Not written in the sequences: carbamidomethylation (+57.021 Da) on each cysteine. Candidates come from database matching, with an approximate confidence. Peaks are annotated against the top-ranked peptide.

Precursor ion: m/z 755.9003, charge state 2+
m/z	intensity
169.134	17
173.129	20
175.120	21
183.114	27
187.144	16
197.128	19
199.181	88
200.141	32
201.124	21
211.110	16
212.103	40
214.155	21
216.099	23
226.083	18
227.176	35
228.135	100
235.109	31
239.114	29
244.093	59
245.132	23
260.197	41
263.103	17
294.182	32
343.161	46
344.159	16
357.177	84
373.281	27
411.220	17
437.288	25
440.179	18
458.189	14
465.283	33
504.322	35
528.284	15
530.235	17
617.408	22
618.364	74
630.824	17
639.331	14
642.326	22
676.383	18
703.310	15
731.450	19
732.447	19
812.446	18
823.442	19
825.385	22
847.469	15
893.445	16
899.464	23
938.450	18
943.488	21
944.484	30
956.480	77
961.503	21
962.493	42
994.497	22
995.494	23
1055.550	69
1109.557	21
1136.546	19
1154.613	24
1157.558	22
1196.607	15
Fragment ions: y2 (294.182); y4 (528.284); y5 (642.326); y8 (899.464); y9 (956.480); y10 (1055.550); y11 (1154.613); b2 (228.135); b3 (357.177); b2-17 (211.110); a2 (200.141); internal NEV (343.161)
Assignment: INEVVGSGINSFFK - 99%
Modifications: none; Molecular formula: C69H107N17O21; Theoretical neutral mass: 1509.7827 Da; Share of listed intensity explained: 29%; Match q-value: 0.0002

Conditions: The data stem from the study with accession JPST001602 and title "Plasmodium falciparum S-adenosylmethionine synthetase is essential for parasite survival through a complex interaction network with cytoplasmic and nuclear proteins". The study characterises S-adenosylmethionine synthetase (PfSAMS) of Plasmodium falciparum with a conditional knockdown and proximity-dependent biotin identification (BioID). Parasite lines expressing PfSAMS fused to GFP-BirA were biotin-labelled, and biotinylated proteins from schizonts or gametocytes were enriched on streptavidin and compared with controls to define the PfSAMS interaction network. Sample conditions: organism: Plasmodium falciparum; strain: NF54; extract: streptavidin pull-down of biotinylated proteins; method: nanoLC-MS/MS Orbitrap Exploris 480 DDA positive mode. Proteins were digested with trypsin. Dissociation method: HCD.